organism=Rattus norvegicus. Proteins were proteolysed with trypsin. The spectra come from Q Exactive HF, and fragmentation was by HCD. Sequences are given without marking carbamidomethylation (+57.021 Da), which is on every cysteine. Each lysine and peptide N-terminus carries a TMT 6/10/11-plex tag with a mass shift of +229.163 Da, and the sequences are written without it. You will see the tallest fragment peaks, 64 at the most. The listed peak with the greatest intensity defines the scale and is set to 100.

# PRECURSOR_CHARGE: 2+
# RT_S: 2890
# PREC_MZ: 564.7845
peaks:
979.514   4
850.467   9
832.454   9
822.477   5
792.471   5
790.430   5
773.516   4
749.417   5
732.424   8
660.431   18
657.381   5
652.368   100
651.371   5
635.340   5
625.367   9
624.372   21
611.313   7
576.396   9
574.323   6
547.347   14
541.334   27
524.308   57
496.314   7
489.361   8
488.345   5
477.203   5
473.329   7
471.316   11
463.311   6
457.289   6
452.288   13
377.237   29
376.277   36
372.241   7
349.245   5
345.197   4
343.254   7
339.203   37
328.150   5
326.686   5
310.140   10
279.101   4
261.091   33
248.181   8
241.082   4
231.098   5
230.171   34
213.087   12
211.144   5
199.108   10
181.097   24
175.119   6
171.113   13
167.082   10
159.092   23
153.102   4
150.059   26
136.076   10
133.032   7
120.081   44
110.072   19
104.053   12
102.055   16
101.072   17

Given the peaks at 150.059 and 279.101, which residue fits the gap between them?
The residue matching the gap of 129.042 is glutamate (E), residue mass 129.043.

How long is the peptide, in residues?
7 residues long.

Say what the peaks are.
150.059 = y1+ | 279.101 = y2+ | 477.203 = y4+ | 377.237 = b1+ | 524.308 = b2+ | 652.368 = b3+ | 749.417 = b4+ | 850.467 = b5+ | 979.514 = b6+ | 261.091 = y2-H2O+ | 635.340 = b3-NH3+ | 832.454 = b5-H2O+ | 349.245 = a1+ | 496.314 = a2+ | 624.372 = a3+ | 822.477 = a5+ | 171.113 = PT-CO internal | 181.097 = PT-H2O internal | 199.108 = PT internal | 213.087 = TE-H2O internal | 231.098 = TE internal | 310.140 = PTE-H2O internal | 328.150 = PTE internal | 101.072 = Imm-Q | 102.055 = Imm-E | 104.053 = Imm-M | 120.081 = Imm-F | 230.171 = intact tag

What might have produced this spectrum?
1. FFQPTEM (prob. 98%)

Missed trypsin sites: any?
Count: 0.

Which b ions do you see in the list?
b1, b2, b3, b4, b5 and b6.